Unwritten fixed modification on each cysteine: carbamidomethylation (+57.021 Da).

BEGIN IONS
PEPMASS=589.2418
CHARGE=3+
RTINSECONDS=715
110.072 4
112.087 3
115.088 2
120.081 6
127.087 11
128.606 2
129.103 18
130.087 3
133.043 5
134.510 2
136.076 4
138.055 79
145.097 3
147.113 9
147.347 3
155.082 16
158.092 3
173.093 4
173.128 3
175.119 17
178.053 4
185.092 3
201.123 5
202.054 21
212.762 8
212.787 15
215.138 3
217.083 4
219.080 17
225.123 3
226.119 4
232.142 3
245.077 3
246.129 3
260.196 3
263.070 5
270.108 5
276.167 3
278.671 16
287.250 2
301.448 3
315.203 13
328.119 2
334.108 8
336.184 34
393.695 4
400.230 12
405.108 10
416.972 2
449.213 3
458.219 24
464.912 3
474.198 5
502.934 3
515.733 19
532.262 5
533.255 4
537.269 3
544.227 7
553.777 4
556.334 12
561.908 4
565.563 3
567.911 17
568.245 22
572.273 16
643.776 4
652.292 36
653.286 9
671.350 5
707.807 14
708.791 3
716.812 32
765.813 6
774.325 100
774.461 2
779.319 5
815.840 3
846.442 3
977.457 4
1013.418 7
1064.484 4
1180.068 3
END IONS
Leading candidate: AM[Oxidation]DECIDEDDRPQR 0.99
Precursor mass error: -0.4 ppm
Matched intensity: 59%
Backbone bonds with an ion: 12 of 13
Residues whose order the peaks leave open: P12-Q13
Peak annotations:
y1	175.119
y3	400.230
y4	556.334
y4^2	278.671
y5^2	336.184
y6^2	393.695
y7^2	458.219
y8^2	515.733
y9^2	572.273
y10^2	652.292
y11^2	716.812
y12^2	774.325
y13^3	565.563
b2	219.080
b3	334.108
y1-NH3	158.092
y7-H2O^2	449.213
y10-NH3^2	643.776
y11-H2O^2	707.807
y12-NH3^2	765.813
b2-CH4SO	155.082
b3-CH4SO	270.108
parent-CH4SO^3	567.911
DE-CO internal	217.083
PQ internal	226.119
DE internal	245.077
M[Oxidation]D internal	263.070
DEC internal	405.108
immonium R-NH3	112.087
immonium C(cam)	133.043
parent-CH4SO^3 iso1	568.245

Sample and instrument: The biological material was derived from Danio rerio. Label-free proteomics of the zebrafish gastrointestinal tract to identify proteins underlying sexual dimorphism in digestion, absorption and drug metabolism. Recorded for this sample: material: gastrointestinal tract. Proteolysis: trypsin. Instrument: Q Exactive HF, HCD.